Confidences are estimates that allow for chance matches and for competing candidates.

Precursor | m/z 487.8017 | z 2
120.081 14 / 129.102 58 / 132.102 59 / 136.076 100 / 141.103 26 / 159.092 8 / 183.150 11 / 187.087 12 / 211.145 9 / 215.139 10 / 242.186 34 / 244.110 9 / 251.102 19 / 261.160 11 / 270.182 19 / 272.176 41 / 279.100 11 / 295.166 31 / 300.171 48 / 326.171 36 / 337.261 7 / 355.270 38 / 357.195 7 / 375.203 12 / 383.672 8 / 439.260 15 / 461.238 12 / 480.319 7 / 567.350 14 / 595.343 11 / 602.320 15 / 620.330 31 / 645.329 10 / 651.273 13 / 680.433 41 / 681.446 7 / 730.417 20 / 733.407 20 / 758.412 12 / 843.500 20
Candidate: LKIPLDYL - good
Molecular formula: C48H79N9O12
Error: +4.1 ppm
Explained intensity: 54%
Backbone bonds with an ion: 4 of 7
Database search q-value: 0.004
Measured neutral mass: 973.589 Da
Termini: one end was not made by the enzyme
Residues the ladder does not order: L1-K2, P4-D6
Peak annotations:
m/z 136.076: immonium Y
m/z 132.102: y1
m/z 680.433: b6
m/z 355.270: b3
m/z 326.171: internal PLD
m/z 242.186: b2
m/z 295.166: y2
m/z 620.330: y5
m/z 733.407: y6
m/z 843.500: b7
m/z 251.102: internal DY-CO
m/z 602.320: y5-H2O
m/z 279.100: internal DY
m/z 183.150: internal IP-CO
m/z 211.145: internal IP
m/z 337.261: b3-H2O

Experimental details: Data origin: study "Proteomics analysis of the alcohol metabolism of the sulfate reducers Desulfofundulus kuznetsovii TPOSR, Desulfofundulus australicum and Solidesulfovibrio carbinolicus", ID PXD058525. Sample details: organism: Desulfofundulus kuznetsovii; strain: TPOSR; material: cells; genotype: wild type; treatment: electron donor: lactate (control); dose: 20 mM; time: mid-exponential phase; setting: 55 °C. Proteins were cut into peptides with trypsin. Fragmentation by HCD; spectra measured on Orbitrap Exploris 480.